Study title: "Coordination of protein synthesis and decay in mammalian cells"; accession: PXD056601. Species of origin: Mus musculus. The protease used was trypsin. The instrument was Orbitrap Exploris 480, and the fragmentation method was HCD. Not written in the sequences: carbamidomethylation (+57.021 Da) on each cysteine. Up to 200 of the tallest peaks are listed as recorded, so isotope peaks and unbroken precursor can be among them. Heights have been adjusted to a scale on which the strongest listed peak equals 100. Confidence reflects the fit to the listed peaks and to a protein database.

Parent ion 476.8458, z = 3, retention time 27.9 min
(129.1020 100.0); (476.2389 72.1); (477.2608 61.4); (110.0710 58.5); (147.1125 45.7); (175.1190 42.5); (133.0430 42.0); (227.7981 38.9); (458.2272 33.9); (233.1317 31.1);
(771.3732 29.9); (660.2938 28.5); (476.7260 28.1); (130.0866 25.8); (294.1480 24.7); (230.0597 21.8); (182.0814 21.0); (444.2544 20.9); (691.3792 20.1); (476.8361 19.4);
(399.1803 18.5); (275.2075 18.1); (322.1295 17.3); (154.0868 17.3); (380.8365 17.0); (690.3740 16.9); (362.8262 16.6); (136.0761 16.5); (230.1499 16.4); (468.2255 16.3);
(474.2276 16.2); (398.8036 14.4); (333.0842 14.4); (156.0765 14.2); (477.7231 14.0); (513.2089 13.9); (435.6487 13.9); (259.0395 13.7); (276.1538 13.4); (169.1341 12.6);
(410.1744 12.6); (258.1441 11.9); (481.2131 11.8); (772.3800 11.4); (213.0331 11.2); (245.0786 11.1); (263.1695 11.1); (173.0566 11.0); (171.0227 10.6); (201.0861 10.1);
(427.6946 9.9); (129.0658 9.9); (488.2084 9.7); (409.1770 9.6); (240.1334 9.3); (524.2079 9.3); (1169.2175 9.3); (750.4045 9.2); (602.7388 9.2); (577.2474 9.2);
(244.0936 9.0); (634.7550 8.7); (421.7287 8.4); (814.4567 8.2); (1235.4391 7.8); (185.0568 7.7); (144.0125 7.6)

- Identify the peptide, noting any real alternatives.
  CDGADEEKDDM[+15.9949]K
Conf.: 0.99

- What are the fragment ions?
  - y1+, 147.1125
- y2+, 294.1480
- y3+, 409.1770
- y4+, 524.2079
- y8++, 513.2089
- y10++, 577.2474
- y11++, 634.7550
- b3+, 333.0842
- y1-H2O+, 129.1020
- y1-NH3+, 130.0866
- y2-CH4SO+, 230.1499
- y8-CH4SO++, 481.2131
- a1+, 133.0430

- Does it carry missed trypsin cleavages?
  Missed sites: 1, after K8.

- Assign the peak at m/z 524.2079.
  m/z 524.2079 is y4+: the last 4 residues (DDMK), charge 1+.

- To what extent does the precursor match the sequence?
  With a calculated m/z of 476.8466, the error comes to -1.8 ppm.